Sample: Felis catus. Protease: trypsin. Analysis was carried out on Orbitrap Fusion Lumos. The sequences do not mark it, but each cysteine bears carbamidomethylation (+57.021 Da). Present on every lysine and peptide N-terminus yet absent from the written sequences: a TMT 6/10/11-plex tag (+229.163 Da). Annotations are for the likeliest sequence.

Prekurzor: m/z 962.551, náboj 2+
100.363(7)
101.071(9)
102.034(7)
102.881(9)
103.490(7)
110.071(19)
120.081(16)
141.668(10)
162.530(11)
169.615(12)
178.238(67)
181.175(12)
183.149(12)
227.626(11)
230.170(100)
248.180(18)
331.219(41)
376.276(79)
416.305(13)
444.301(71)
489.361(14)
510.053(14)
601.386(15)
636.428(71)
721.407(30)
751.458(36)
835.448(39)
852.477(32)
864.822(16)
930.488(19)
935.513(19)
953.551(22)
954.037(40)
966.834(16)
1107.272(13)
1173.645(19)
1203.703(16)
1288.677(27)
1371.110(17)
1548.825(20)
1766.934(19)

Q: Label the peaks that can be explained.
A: 101.071 (imm. Q), 120.081 (imm. F), 230.170 (cleaved tag), 331.219 (b1), 376.276 (y1), 416.305 (a2), 444.301 (b2), 489.361 (y2), 636.428 (y3), 721.407 (b4), 751.458 (y4), 835.448 (b5), 953.551 (prec-H2O²⁺), 954.037 (prec-NH3²⁺), 1173.645 (b8), 1203.703 (y8), 1288.677 (b9), 1548.825 (b11)

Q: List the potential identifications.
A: TLYNNQPIDFLK
Probability correct: 0.99

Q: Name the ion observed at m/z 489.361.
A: Assignment for m/z 489.361: y2, i.e. the last 2 residues (LK), charge 1+.

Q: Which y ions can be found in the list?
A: y1, y2, y3, y4 and y8.

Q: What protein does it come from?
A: Bleomycin hydrolase (BLMH, A0ABI8A9U7), residues 298 to 309.

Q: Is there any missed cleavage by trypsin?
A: None.